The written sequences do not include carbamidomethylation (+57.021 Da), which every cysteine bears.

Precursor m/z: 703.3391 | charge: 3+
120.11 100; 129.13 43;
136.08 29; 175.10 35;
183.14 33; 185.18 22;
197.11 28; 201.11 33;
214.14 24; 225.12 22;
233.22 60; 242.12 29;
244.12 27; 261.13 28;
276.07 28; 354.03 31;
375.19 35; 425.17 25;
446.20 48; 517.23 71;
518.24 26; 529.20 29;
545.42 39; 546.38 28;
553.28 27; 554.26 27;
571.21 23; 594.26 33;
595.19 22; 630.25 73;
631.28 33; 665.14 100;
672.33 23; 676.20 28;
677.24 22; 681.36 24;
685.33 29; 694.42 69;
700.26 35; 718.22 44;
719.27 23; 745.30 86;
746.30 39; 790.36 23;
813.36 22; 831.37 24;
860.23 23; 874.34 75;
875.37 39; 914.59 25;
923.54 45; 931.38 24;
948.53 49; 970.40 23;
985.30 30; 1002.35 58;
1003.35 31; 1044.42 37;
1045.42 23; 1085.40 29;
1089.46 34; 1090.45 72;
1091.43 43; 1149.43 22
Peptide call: QLEAEFLQM(ox)QEDLAAAER
Chance of being right: 99%
PTMs: oxidation on M9
Calculated monoisotopic mass: 2106.9892 Da
Error: +3.0 ppm
Share of listed intensity explained: 47%
Backbone bonds with an ion: 13 of 17
From protein: Uncharacterized protein (A0A913XA20)
Location: 1680-1697
Observed mass: 2106.995 Da
Order not fixed by the main ion series: Q1-L2, E3-E5, A16-E17
Assigned peaks: Imm-F = 120.11, y1 = 175.10, a2 = 214.14, b2-NH3 = 225.12, b2 = 242.12, y3 = 375.19, b4-NH3 = 425.17, y4 = 446.20, y5 = 517.23, y5 isotope = 518.24, b5-H2O = 553.28, b5-NH3 or b9++ = 554.26, b5 = 571.21, y6 = 630.25, y6 isotope = 631.28, b6-H2O = 700.26, b6 = 718.22, b6 isotope = 719.27, y7 = 745.30, y7 isotope = 746.30, b7-H2O = 813.36, b7 = 831.37, y8 = 874.34, y8 isotope = 875.37, a8 = 931.38, y9 = 1002.35, y9 isotope = 1003.35, y10 = 1149.43

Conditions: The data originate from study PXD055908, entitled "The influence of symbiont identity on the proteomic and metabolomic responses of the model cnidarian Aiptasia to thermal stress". The sample material stems from Exaiptasia diaphana. Digestion protease: trypsin. The peptide ions were fragmented by HCD; the mass spectrometer was Orbitrap Fusion Lumos. Fragment tolerance: 0.5 m/z.